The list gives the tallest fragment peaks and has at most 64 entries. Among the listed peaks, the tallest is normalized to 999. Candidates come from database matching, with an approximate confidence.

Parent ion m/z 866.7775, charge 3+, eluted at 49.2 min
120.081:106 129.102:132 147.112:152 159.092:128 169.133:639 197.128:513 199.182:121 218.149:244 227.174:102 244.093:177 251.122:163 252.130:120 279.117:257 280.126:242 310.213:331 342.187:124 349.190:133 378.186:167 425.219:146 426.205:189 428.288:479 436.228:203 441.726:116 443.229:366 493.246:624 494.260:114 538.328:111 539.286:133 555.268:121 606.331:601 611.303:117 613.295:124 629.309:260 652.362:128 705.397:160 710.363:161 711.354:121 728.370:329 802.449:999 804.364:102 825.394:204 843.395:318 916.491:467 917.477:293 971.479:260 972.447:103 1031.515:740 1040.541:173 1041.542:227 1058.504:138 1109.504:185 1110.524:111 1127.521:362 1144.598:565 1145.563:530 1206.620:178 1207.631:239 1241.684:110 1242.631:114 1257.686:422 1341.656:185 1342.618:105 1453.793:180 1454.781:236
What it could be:
1. EK[Carbamidomethyl]QWVDQSSPVLLDNPVLGSMAK - 0.85
Intensity explained: 67%
Neutral mass: 2597.311 Da
Matched peaks: 129.102 = y1-H2O | 147.112 = y1 | 159.092 = W immonium | 169.133 = internal PV-CO | 197.128 = internal PV | 199.182 = internal LL-CO | 218.149 = y2 | 227.174 = internal LL | 244.093 = internal DQ | 310.213 = internal PVL | 349.190 = y3 | 425.219 = b3-H2O | 426.205 = b3-NH3 | 436.228 = y4 | 443.229 = b3 | 493.246 = y5 | 606.331 = y6 | 611.303 = b4-H2O | 629.309 = b4 | 652.362 = internal PVLLDN | 705.397 = y7 | 710.363 = b5-H2O | 711.354 = b5-NH3 | 728.370 = b5 | 802.449 = y8 | 825.394 = b6-H2O | 843.395 = b6 | 916.491 = y9 | 1031.515 = y10 | 1058.504 = b8 | 1127.521 = b9-H2O | 1144.598 = y11 | 1257.686 = y12 | 1341.656 = b11 | 1453.793 = y14

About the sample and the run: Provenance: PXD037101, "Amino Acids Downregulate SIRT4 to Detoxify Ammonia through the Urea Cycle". The sample under study is from Mus musculus. Sample details: material: liver; extract: carbamyl-lysine peptide immunoenrichment. The proteins underwent trypsin digestion. Spectra from Orbitrap Fusion Lumos, fragmentation method HCD.